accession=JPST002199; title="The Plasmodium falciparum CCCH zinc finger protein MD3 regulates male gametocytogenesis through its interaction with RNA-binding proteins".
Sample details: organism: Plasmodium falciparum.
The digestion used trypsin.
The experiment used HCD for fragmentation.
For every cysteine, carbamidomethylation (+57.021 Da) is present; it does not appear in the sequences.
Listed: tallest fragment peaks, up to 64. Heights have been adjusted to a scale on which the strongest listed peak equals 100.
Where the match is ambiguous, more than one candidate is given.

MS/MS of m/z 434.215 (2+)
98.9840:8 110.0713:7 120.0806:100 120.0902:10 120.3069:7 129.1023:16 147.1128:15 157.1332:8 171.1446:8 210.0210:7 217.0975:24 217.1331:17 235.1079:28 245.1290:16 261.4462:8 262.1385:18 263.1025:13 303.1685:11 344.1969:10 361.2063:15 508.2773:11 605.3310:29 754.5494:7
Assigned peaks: 147.1128 is y1 +K, 262.1385 is y2 +D, 361.2063 is y3 +V, 508.2773 is y4 +F, 605.3310 is y5 +P, 303.1685 is y5++, 263.1025 is b2 +FD, 129.1023 is y1-H2O, 235.1079 is a2, 217.1331 is internal PF-CO, 245.1290 is internal PF, 344.1969 is internal PFV, 120.0806 is immonium F
Proposed peptide: FDPFVDK
Match confidence: 0.99
Also possible: none found
Modified residues: none
Formula: C42H58N8O12
Share of listed intensity explained: 76%
Bonds covered: 5 of 6
Precursor neutral mass: 866.415 Da
Order taken from the database: F1-D2